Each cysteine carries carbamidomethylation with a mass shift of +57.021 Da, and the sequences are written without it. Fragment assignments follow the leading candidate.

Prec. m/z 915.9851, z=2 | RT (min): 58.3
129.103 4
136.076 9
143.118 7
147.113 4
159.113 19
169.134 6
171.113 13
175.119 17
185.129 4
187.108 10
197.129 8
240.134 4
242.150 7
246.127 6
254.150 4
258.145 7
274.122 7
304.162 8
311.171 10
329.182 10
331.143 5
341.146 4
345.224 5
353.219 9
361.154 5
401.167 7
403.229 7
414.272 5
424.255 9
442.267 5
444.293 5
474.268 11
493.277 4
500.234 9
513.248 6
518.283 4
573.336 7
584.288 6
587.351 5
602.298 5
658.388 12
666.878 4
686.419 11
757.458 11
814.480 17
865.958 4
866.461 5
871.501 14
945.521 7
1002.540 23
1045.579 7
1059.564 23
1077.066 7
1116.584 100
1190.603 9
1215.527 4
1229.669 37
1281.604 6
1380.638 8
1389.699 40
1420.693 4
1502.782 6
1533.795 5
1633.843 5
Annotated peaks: 143.118 a2, 171.113 b2, 175.119 y1, 185.129 internal LA, 242.150 b3, 246.127 internal LC-CO, 274.122 internal LC, 304.162 y2, 311.171 b4-H2O, 329.182 b4, 331.143 internal CIG, 361.154 internal SLC, 403.229 y3, 414.272 a5, 424.255 b5-H2O, 442.267 b5, 474.268 y4, 584.288 b6-H2O, 587.351 y5, 602.298 b6, 658.388 y6, 757.458 y7, 814.480 y8, 945.521 y9, 1002.540 y10, 1059.564 y11, 1116.584 y12, 1229.669 y13, 1389.699 y14, 1502.782 y15
Proposed peptides:
  GLASLCIGGGMGVALAVER (99%)
PTMs: only the fixed ones; Calculated mass: 1829.9492 Da; Precursor error: +3.5 ppm; Matched intensity: 65%; Bonds covered: 17 of 18; Taxon: Cupriavidus necator; Residues the ladder does not order: G1-L2

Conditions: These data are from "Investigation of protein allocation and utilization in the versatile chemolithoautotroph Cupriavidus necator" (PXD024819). Organism(s): Cupriavidus necator H16. Conditions of this sample: strain: H16 (DSM 428); genome: GCA_000009285.2; material: whole cells; setting: chemostat steady state; medium: minimal medium, ammonium limitation (fructose carbon source); dilution rate: 0.25 per hour. Peptides were generated by digestion with trypsin. Acquisition: HCD on Q Exactive HF.